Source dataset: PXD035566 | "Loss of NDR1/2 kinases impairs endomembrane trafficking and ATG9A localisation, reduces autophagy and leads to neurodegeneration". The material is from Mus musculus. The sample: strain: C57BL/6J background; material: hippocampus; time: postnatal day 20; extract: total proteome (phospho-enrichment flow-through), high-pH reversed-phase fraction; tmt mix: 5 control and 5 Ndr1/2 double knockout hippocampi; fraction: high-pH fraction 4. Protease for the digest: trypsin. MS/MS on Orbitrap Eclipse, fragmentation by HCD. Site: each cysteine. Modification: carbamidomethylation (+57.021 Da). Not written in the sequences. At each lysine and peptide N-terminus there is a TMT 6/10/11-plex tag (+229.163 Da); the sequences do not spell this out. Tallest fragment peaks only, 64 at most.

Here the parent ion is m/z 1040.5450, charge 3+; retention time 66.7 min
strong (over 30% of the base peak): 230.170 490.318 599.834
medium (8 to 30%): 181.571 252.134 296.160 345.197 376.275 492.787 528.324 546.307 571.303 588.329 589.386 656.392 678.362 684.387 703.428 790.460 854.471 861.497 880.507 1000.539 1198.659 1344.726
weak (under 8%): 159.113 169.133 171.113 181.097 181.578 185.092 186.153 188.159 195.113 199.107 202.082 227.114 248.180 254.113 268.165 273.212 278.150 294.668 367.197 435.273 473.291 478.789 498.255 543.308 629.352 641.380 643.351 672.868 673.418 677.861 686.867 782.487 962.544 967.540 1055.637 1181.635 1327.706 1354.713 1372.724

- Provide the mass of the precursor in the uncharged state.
  3118.613 Da = 3 × (m/z − 1.00728).

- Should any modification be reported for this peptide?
  No reportable modification.

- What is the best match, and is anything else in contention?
  DSRLPVSVDSSPPTAGSSSTTASNVNK (very high)

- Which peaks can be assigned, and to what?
  376.275 [y1 +K], 490.318 [y2 +N], 589.386 [y3 +V], 703.428 [y4 +N], 790.460 [y5 +S], 861.497 [y6 +A], 962.544 [y7 +T], 345.197 [b1 +D], 588.329 [b3 +SR], 294.668 [b3(2+)], 492.787 [b7(2+)], 1198.659 [b9 +VD], 599.834 [b9(2+)], 643.351 [b10(2+) +S], 1372.724 [b11 +S], 686.867 [b11(2+)], 473.291 [y2-NH3], 571.303 [b3-NH3], 684.387 [b4-NH3], 880.507 [b6-NH3], 967.540 [b7-NH3], 1181.635 [b9-NH3], 1354.713 [b11-H2O], 677.861 [b11-H2O(2+)], 1344.726 [a11], 171.113 [internal PT-CO], 181.097 [internal PT-H2O], 185.092 [internal SP], 195.113 [internal PP], 199.107 [internal PT], 202.082 [internal SN], 278.150 [internal PPT-H2O], 296.160 [internal PPT], 367.197 [internal PPTA], 498.255 [internal PVSVD], 230.170 [cleaved tag], 678.362 [b11-H2O(2+) 13C]